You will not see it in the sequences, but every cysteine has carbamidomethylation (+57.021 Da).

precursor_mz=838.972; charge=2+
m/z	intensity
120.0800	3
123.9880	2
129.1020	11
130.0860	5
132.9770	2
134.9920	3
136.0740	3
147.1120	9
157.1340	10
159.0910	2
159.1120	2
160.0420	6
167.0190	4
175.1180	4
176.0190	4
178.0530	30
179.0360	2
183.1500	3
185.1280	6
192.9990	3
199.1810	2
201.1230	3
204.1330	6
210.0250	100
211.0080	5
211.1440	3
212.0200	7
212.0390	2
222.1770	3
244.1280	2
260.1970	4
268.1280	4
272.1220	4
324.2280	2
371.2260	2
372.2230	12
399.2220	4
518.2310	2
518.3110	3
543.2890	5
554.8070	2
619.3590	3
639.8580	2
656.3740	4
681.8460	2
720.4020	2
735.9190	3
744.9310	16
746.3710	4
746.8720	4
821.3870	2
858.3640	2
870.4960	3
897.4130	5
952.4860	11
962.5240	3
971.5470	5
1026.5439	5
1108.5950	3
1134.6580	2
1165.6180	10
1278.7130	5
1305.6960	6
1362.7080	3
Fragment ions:
744.9310,y15++
372.2230,y4
129.1020,y1-H2O
1165.6180,y12
147.1120,y1
1305.6960,b13
204.1330,y2
971.5470,y10
1278.7130,y13
543.2890,y6
130.0860,y1-NH3
656.3740,y7
399.2220,b4
268.1280,b3-H2O
735.9190,y15-H2O++
870.4960,y9
1108.5950,y11
371.2260,a4
1134.6580,b11
639.8580,y13++
554.8070,y11++
324.2280,internal PIL
Plausible peptides:
- TSPILGHTTLLGNPAGK: 99%
Calculated mass: 1675.9257 Da
Matched intensity: 31%
Precursor neutral mass: 1675.929 Da

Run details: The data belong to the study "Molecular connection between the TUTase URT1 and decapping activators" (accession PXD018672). Taxon: Arabidopsis thaliana. Protein cleavage by trypsin.